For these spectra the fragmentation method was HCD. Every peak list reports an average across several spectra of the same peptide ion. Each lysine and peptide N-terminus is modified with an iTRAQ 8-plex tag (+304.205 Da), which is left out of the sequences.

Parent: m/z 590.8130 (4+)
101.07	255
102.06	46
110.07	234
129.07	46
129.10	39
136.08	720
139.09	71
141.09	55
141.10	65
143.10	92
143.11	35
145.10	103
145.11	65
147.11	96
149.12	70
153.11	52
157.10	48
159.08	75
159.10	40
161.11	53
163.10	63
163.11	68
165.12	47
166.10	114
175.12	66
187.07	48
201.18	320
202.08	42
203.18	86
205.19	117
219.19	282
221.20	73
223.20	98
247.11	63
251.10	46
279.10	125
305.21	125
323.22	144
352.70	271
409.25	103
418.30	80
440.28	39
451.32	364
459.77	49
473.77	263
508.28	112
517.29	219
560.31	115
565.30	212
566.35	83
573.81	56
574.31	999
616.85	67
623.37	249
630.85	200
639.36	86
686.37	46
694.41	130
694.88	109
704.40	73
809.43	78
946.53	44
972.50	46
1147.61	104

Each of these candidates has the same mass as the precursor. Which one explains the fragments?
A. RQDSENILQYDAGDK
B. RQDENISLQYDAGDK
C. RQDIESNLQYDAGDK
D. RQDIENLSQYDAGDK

Answer: C, RQDIESNLQYDAGDK.

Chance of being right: 0.99
Fragment annotation:
101.07 immonium Q
102.06 immonium E
129.07 internal AG
136.08 immonium Y
159.08 internal DA-CO
187.07 internal DA
202.08 internal SN
251.10 internal YD-CO
279.10 internal YD
305.21 whole tag
352.70 b3²⁺
409.25 b4²⁺
451.32 y1
473.77 b5²⁺
508.28 b6-H2O²⁺
517.29 b6²⁺
565.30 b7-H2O²⁺
566.35 y2
574.31 b7²⁺
623.37 y3
630.85 b8²⁺
694.41 y4
694.88 b9²⁺
704.40 b3
809.43 y5
946.53 b5
972.50 y6
1147.61 b7